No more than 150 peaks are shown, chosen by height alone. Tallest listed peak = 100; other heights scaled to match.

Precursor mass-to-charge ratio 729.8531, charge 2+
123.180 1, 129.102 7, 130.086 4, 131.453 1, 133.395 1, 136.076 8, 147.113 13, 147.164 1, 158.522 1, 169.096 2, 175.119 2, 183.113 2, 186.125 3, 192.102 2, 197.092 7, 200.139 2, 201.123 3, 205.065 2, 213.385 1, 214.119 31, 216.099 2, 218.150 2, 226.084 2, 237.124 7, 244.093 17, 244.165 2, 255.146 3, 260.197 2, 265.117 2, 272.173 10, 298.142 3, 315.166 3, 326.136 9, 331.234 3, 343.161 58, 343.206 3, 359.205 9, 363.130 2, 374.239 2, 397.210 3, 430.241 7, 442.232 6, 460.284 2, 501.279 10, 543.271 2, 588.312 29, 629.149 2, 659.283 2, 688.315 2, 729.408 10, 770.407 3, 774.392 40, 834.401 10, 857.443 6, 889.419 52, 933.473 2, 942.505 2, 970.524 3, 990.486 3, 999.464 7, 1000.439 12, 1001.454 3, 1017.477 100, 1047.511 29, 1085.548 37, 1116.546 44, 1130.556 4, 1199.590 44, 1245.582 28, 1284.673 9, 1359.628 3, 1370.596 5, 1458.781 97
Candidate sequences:
1) VNEVQDWSAASPR	0.99
Matched intensity: 56%
Fragment matches:
- 175.119: y1
- 186.125: a2
- 197.092: b2-17
- 214.119: b2
- 216.099: internal-NE-28
- 226.084: internal-NE-18
- 244.093: internal-NE
- 255.146: y2-17
- 272.173: y2
- 315.166: a3
- 326.136: b3-17
- 343.161: b3
- 359.205: y3
- 430.241: y4
- 442.232: b4
- 501.279: y5
- 588.312: y6
- 774.392: y7
- 889.419: y8
- 999.464: y9-18
- 1017.477: y9
- 1116.546: y10
- 1245.582: y11
- 1359.628: y12

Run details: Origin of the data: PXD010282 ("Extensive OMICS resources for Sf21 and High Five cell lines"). The study covers Spodoptera frugiperda and Trichoplusia ni. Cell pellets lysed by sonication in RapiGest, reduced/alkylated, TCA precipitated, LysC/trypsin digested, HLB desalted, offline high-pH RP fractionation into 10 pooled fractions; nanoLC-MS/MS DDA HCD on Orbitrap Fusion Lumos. Conditions of this sample: strain: High Five; material: cells; extract: tryptic peptides, high pH reversed-phase prefractionated; method: MaxQuant Andromeda peak list, HCD FTMS. Protease used: trypsin. Fragments with a clear isotope pattern were recalculated as singly charged ions.